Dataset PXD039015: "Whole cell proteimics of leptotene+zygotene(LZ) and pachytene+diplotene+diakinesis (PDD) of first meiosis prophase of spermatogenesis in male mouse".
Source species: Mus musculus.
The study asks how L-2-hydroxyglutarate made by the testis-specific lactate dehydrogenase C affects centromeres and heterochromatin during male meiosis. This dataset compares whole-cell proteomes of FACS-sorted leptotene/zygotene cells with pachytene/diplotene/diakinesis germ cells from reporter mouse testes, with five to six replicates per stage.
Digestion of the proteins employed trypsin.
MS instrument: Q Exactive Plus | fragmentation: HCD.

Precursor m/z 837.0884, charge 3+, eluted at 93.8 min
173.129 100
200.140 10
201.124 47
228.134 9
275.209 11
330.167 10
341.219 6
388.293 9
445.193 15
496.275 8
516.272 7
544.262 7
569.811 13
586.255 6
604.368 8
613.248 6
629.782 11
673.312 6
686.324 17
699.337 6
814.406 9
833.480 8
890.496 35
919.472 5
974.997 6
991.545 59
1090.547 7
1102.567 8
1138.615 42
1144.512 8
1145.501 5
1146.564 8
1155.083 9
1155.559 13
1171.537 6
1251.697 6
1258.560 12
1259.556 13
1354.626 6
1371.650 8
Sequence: SLEDVEKNNDNLFTGTQSELKK, confident
Molecular formula: C106H173N29O41; Calculated monoisotopic mass: 2508.2344 Da; Precursor error: +3.6 ppm; Share of listed intensity explained: 84%; Bond coverage: 14 of 21; Measured neutral mass: 2508.243 Da
Marked peaks: a2 = 173.129; int(NL-CO) = 200.140; b2 = 201.124; int(NL) = 228.134; y2 = 275.209; b3 = 330.167; y3 = 388.293; b4 = 445.193; y9++ = 496.275; b5 = 544.262; y10++ = 569.811; y5 = 604.368; b11++ = 629.782; b6 = 673.312; b12++ = 686.324; y7 = 833.480; y8 = 890.496; y9 = 991.545; y19++ = 1090.547; y10 = 1138.615; b10 = 1144.512; y20-NH3++ = 1146.564; y11 = 1251.697; b11 = 1258.560; b11 iso1 = 1259.556; b12-NH3 = 1354.626; b12 = 1371.650